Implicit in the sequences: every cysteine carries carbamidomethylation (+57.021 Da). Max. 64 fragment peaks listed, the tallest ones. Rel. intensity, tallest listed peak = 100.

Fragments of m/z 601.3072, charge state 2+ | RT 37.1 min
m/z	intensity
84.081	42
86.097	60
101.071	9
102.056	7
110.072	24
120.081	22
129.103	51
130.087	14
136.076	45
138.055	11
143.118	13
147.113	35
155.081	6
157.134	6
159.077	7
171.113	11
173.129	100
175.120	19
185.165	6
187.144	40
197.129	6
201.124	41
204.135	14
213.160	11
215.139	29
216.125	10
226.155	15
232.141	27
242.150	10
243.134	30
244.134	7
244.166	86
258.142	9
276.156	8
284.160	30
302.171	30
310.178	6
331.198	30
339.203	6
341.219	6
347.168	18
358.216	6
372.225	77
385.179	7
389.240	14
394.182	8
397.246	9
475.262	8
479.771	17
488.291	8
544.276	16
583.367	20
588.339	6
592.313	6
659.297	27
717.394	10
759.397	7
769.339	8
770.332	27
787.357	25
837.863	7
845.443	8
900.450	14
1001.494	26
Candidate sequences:
- SITIQDGDPAGK [0.99]
Mods: none
Molecular formula: C50H84N14O20
Precursor mass error: +1.0 ppm
Bonds covered: 8 of 11
Organism: Ectocarpus siliculosus
Precursor neutral mass: 1200.600 Da
Order not fixed by the main ion series: S1-I2, G7-D8, P9-A10
Ions assigned: 84.081 -> Imm-K-NH3 | 86.097 -> Imm-L/I | 101.071 -> Imm-Q | 129.103 -> y1-H2O | 130.087 -> y1-NH3 | 147.113 -> y1 | 173.129 -> a2 | 187.144 -> int IT-CO | 197.129 -> int IT-H2O | 201.124 -> b2 | 204.135 -> y2 | 215.139 -> int IT | 242.150 -> int IQ | 258.142 -> y3-NH3 | 284.160 -> b3-H2O | 302.171 -> b3 | 372.225 -> y4 | 385.179 -> y8-H2O²⁺ | 394.182 -> y8²⁺ | 397.246 -> b4-H2O | 544.276 -> y6 | 659.297 -> y7 | 769.339 -> y8-H2O | 770.332 -> y8-NH3 | 787.357 -> y8 | 900.450 -> y9 | 1001.494 -> y10

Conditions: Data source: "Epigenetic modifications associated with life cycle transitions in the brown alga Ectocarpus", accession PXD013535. The sample comes from Ectocarpus siliculosus. Recorded for this sample: strain: Ec32; material: histones from isolated nuclei; extract: acid-extracted histones, SDS-PAGE gel band, protease digest. The proteins were cleaved with trypsin. The instrument was Q Exactive HF-X, and the fragmentation method was HCD.